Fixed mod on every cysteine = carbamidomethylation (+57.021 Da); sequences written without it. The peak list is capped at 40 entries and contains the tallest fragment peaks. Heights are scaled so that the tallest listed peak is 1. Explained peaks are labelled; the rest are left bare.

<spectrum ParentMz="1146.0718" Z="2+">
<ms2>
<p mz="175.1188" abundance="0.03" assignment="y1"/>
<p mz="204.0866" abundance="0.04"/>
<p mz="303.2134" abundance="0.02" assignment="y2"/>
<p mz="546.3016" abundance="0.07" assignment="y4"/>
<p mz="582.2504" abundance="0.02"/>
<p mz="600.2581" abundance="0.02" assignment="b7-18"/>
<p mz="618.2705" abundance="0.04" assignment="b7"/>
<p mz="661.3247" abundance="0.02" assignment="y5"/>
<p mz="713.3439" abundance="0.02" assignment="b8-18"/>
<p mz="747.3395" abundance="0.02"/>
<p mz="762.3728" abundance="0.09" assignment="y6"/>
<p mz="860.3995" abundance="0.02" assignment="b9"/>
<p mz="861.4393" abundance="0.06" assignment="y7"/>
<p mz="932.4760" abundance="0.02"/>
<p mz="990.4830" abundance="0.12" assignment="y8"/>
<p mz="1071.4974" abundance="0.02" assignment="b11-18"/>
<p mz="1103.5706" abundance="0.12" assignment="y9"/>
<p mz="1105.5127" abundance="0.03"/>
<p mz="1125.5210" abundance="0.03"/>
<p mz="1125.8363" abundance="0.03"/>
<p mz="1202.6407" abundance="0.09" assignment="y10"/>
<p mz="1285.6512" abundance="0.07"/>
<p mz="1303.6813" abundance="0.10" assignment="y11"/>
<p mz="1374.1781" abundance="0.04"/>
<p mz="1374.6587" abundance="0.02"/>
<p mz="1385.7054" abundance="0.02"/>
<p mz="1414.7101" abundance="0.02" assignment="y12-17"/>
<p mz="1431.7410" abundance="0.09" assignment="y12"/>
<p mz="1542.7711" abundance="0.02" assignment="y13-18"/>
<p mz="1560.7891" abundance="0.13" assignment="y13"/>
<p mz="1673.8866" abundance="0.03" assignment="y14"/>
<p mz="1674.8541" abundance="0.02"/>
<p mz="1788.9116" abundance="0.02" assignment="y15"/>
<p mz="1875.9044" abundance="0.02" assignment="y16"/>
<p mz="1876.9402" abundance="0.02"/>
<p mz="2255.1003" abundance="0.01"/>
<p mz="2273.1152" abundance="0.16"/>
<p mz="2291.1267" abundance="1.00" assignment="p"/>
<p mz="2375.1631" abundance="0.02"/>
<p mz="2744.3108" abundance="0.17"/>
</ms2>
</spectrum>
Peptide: VGGTTSDIEQTVIEVTDNEKR
Posterior probability: 0.99
Calculated mass: 2290.1288 Da
Mass error: +0.1 ppm
Backbone bonds with an ion: 15 of 20
Measured neutral mass: 2290.129 Da
Order not fixed by the main ion series: V1-T5, N18-E19

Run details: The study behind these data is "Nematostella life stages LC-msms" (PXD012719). In terms of species, the sample is from Nematostella vectensis. Protease used: trypsin. Acquisition was done on Q Exactive. Note that fragments of known charge are reported as if singly charged.